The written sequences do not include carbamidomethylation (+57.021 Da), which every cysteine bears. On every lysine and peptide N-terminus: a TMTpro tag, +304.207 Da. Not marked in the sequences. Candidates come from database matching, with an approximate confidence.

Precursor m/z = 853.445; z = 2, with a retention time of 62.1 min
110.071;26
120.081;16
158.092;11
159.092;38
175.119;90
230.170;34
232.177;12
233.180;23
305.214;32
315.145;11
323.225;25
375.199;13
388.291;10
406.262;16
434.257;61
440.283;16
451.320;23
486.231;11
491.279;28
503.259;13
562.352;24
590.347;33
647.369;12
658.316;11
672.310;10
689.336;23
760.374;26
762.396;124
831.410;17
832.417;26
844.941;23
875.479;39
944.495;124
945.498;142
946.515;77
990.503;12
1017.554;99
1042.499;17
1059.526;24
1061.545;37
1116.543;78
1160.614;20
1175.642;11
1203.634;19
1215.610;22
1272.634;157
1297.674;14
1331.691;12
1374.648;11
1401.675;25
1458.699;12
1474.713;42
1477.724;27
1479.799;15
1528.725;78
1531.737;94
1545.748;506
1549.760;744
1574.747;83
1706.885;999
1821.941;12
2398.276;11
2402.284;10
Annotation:
m/z 158.092: y1-NH3
m/z 159.092: Imm-W
m/z 175.119: y1
m/z 305.214: tag ion
m/z 375.199: y3
m/z 406.262: a1
m/z 434.257: b1
m/z 486.231: y4-NH3
m/z 491.279: b2
m/z 503.259: y4
m/z 562.352: a3
m/z 590.347: b3
m/z 647.369: b4
m/z 672.310: y5-NH3
m/z 689.336: y5
m/z 760.374: y6
m/z 762.396: b5
m/z 831.410: y7
m/z 875.479: b6
m/z 944.495: y8
m/z 945.498: y8 iso1
m/z 946.515: b7
m/z 1017.554: b8
m/z 1042.499: y9-NH3
m/z 1059.526: y9
m/z 1116.543: y10
m/z 1175.642: a9
m/z 1203.634: b9
m/z 1215.610: y11
m/z 1272.634: y12
m/z 1331.691: b10
Putative IDs: {"EGVGDIAAWQAER": "firm"}
Modifications: only the fixed ones; Elemental formula: C68[13C]7H117N19[15N]2O24; Monoisotopic mass: 1704.8756 Da; Residues the ladder does not order: A11-E12

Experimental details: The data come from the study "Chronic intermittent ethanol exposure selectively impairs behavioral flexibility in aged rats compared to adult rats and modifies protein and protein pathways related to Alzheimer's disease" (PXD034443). Sample source (organism): Rattus norvegicus. Sample details: material: hippocampus; time: aged (70 weeks old at start); tmt mix: ethanol gavage and water gavage rats; fraction: 16. The digesting enzyme was trypsin. Analysis was carried out on Q Exactive HF.